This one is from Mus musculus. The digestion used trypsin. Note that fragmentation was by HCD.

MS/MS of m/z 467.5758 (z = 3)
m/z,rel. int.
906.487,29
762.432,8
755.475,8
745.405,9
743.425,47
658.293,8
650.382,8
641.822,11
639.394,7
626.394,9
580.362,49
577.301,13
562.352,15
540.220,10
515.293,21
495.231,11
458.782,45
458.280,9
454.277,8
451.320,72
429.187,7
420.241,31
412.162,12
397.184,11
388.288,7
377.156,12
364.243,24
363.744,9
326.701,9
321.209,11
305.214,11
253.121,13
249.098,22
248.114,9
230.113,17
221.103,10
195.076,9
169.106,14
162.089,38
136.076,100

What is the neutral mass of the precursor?
(m/z − 1.00728) × 3 = 1399.706 Da.

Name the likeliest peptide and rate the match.
TQQHYYEK(tmtpro)
Estimated confidence: almost certain, 99%

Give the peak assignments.
Imm-Y at 136.08 | b2+ at 230.11 | cleaved tag at 305.21 | int. QHY at 429.19 | y1+ at 451.32 | b4+ at 495.23 | y2-H2O+ at 562.35 | y6-H2O++ at 577.30 | y2+ at 580.36 | y7-NH3++ at 641.82 | b5+ at 658.29 | y3+ at 743.43 | y4+ at 906.49

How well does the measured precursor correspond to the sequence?
Referenced to the computed m/z of 467.5758, the error is -0.1 ppm.

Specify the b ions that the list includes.
b2, b4 and b5.

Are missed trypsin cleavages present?
No, none.